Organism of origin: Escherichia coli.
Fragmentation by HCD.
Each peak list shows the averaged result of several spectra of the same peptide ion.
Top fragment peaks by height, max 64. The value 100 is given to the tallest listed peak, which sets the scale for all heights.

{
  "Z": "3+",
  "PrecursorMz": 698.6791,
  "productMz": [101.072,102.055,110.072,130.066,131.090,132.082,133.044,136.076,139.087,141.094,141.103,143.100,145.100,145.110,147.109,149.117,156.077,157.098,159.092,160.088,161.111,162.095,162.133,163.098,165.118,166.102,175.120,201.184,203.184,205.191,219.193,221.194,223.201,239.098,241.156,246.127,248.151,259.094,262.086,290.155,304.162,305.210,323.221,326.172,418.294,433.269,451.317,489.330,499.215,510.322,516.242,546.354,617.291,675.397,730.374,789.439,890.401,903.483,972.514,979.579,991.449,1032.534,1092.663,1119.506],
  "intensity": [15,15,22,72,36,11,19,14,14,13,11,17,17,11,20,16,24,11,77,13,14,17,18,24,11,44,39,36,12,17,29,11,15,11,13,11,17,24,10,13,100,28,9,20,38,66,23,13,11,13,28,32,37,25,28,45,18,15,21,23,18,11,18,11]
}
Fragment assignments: 175.120 = y1 +R, 304.162 = y2 +E, 516.242 = y4 +PD, 617.291 = y5 +T, 730.374 = y6 +I, 890.401 = y7 +C[Carbamidomethyl], 991.449 = y8 +T, 1119.506 = y10 +GA, 433.269 = b1 +[iTRAQ8plex]-Q, 546.354 = b2 +L, 675.397 = b3 +E, 789.439 = b4 +N, 1032.534 = b6 +WG, 499.215 = y4-NH3, 101.072 = Q immonium, 102.055 = E immonium, 133.044 = C(cam) immonium, 159.092 = W immonium, 305.210 = intact tag
Top hit: [iTRAQ8plex]-QLENWGATC[Carbamidomethyl]ITPDER
Est. probability: 99%
Also possible: none found
Chemical formula: C82[13C]7H140N25[15N]O30S
Cleavages seen: 13 of 14
Order taken from the database: P12-D13